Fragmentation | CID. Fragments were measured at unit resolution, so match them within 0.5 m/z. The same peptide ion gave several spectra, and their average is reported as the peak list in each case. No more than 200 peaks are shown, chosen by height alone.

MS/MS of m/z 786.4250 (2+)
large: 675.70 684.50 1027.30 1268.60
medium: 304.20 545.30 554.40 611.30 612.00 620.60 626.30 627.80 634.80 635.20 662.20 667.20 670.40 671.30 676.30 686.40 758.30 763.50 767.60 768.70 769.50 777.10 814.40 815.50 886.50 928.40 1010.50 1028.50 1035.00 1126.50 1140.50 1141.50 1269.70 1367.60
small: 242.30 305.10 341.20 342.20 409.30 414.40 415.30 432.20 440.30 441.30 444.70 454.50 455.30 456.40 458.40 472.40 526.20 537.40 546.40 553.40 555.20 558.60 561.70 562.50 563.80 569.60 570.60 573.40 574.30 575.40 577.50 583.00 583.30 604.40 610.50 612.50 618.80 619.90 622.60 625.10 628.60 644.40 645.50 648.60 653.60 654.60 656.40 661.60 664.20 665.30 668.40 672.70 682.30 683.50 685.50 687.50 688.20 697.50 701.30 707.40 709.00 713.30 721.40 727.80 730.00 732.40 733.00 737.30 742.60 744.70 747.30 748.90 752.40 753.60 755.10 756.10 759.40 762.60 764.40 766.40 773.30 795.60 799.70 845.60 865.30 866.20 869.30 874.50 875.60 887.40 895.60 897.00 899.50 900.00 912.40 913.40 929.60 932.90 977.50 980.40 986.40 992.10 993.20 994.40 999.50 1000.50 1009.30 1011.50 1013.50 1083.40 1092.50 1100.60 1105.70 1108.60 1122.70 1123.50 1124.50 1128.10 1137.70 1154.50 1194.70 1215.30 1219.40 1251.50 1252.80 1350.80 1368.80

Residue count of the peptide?
The peptide has 13 residues.

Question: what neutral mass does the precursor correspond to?
Applying (m/z − 1.00728) × 2 yields 1570.835 Da.

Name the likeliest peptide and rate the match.
LDKDTLQNVLQVW
ID confidence: confident

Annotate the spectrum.
304.20 = y2; 432.20 = y3; 455.30 = b4-NH3; 545.30 = y4; 546.40 = y4 M+1; 626.30 = y5-H2O; 634.80 = b11++; 644.40 = y5; 684.50 = b12++; 686.40 = b6; 687.50 = b6 M+1; 758.30 = y6; 759.40 = y6 M+1; 814.40 = b7; 815.50 = b7 M+1; 886.50 = y7; 887.40 = y7 M+1; 928.40 = b8; 929.60 = b8 M+1; 1010.50 = b9-NH3; 1011.50 = b9-NH3 M+1; 1027.30 = b9; 1028.50 = b9 M+1; 1100.60 = y9; 1140.50 = b10; 1141.50 = b10 M+1; 1268.60 = b11; 1269.70 = b11 M+1; 1367.60 = b12

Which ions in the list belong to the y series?
y2, y3, y4, y5, y6, y7 and y9.